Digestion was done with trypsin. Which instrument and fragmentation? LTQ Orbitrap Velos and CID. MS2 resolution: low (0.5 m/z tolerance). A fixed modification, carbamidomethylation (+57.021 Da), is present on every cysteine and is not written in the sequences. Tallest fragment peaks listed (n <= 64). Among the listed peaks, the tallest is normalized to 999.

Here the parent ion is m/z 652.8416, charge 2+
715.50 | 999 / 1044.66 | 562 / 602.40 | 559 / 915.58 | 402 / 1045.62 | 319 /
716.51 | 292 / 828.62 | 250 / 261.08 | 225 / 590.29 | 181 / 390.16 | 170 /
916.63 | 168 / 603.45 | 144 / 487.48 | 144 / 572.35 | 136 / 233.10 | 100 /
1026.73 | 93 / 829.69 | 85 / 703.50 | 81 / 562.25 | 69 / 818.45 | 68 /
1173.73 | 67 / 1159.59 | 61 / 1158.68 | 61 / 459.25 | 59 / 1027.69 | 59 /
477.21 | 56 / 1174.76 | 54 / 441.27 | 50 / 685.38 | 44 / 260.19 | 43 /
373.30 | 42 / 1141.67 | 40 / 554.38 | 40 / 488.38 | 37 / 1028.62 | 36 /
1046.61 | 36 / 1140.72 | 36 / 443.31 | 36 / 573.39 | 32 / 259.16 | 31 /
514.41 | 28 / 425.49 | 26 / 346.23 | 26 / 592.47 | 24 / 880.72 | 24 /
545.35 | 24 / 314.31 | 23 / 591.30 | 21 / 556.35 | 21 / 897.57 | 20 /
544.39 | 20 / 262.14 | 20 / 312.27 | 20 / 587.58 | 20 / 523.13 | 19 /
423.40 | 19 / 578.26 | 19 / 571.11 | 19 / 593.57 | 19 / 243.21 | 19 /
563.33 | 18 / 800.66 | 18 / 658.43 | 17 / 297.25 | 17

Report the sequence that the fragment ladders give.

The precursor, m/z 652.8416 with charge state 2+, has neutral mass 1303.669 Da.

Reading the y ions from the C-terminus, with water plus a proton (19.018) as the start:
y2 260.19: +241.17 = a gap that may be K/Q + L/I (this step gives no order)
y3 373.30: +113.11 = L/I
y4 487.48: +114.18 = N
y5 602.40: +114.92 = D
y6 715.50: +113.10 = L/I
y7 828.62: +113.12 = L/I
y8 915.58: +86.96 = S
y9 1044.66: +129.08 = E
y10 1173.73: +129.07 = E
Remaining mass between the last y ion and MH+: 130.95 = M

b fragments, read from the N-terminus, starting with one proton (1.007):
b2 261.08: +260.07 = a gap that may be E + M, or F + L/I, or L/I + M(+15.99), or P + Y (this step gives no order)
b3 390.16: +129.08 = E
b4 477.21: +87.05 = S
b5 590.29: +113.08 = L/I
b6 703.50: +113.21 = L/I
b7 818.45: +114.95 = D
b? 1158.68: +340.23 = an open gap
How far from the last b ion to MH+ minus water? 127.99 = K/Q

Across the two ladders, b 1158.68 to the complement of y 260.19: 113.19 = L/I

The match is the peptide MEESLLDNIIK. Its calculated mass is 1303.669 Da. Note that the steps do not separate L from I or K from Q.

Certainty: confident, 99%
Labelled peaks:
  260.19 y2
  373.30 y3
  487.48 y4
  602.40 y5
  715.50 y6
  828.62 y7
  915.58 y8
  1044.66 y9
  1173.73 y10
  261.08 b2
  390.16 b3
  477.21 b4
  590.29 b5
  703.50 b6
  818.45 b7
  1158.68 b10
  897.57 y8-H2O
  1026.73 y9-H2O
  459.25 b4-H2O
  572.35 b5-H2O
  685.38 b6-H2O
  1140.72 b10-H2O
  1141.67 b10-NH3
  233.10 a2
  488.38 y4+i
  573.39 b5-H2O+i
  591.30 b5+i
  603.45 y5+i
  716.51 y6+i
  829.69 y7+i
  916.63 y8+i
  1174.76 y10+i